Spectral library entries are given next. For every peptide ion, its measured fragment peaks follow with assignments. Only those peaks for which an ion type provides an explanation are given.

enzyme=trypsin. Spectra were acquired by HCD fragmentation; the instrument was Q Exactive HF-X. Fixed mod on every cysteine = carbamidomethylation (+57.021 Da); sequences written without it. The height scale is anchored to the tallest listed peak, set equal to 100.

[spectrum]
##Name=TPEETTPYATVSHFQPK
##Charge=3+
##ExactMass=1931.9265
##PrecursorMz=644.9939
ProductMz,Height [%],assignment
102.057,17.16,E immonium
110.073,18.45,H immonium
129.104,21.68,y1-H2O
136.078,27.09,Y immonium
147.115,23.45,y1
171.115,64.32,a2
199.111,77.89,b2
201.126,20.57,internal-TV
226.158,20.78,y2-H2O
227.107,36.93,internal-PE
244.169,93.07,y2
259.095,15.73,internal-EE
328.155,31.23,b3
356.151,27.21,internal-PEE
457.200,22.24,b4
472.265,18.12,y8++
500.231,24.10,internal-SHFQ
519.300,33.14,y4
540.239,19.94,b5-H2O
558.248,22.63,b5
611.310,62.36,y16+++
637.839,88.24,y11++
641.287,43.97,b6-H2O
656.364,31.28,y5
659.294,39.02,b6
688.366,25.24,y12++
743.395,100.00,y6
803.411,16.29,y14++
842.463,31.11,y7
867.928,16.23,y15++
943.516,50.73,y8
1014.550,41.08,y9
1274.672,38.57,y11
Certainty: firm

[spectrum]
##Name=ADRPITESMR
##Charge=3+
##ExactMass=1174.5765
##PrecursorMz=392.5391
ProductMz,Height [%],assignment
102.057,25.66,E immonium
104.055,10.34,M immonium
112.089,7.27,R-NH3 immonium
158.095,12.61,y1-NH3
159.079,11.37,a2
175.122,53.32,y1
187.074,12.58,b2
203.106,12.95,internal-TE-CO
231.101,8.19,internal-TE
289.137,11.99,y2-NH3
306.164,20.48,y2
327.686,11.94,b6++
343.178,45.89,b3
376.171,8.37,y3-NH3
440.233,22.80,b4
486.263,7.34,y8-H2O++
495.272,29.52,y8++
504.229,28.21,y4-H2O
522.241,100.00,y4
525.323,44.82,a5
543.778,13.84,y9-H2O++
552.784,31.48,y9++
553.318,81.73,b5
605.282,12.83,y5-H2O
623.290,60.75,y5
636.357,25.16,b6-H2O
654.367,15.92,b6
Certainty: firm